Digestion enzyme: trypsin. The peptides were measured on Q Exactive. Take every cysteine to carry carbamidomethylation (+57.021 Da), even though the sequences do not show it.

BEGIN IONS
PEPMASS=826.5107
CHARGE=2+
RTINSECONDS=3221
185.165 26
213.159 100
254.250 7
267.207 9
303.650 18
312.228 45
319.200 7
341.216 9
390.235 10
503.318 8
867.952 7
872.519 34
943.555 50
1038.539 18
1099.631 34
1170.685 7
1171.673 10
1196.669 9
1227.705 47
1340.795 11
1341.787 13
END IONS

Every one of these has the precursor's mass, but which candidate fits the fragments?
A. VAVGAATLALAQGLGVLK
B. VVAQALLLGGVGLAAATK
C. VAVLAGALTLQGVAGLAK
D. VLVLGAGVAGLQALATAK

D, peptide VLVLGAGVAGLQALATAK. Matches (b and y ions) = 0 for A, 2 for B, 0 for C and 10 for D.

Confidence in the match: 0.99
Explained peaks:
| m/z | ion |
|---|---|
| 185.165 | a2 |
| 213.159 | b2 |
| 312.228 | b3 |
| 319.200 | y3 |
| 341.216 | int. VLGA |
| 390.235 | y4 |
| 503.318 | y5 |
| 872.519 | y9 |
| 943.555 | y10 |
| 1170.685 | y13 |
| 1227.705 | y14 |
| 1340.795 | y15 |
| 1341.787 | y15 13C |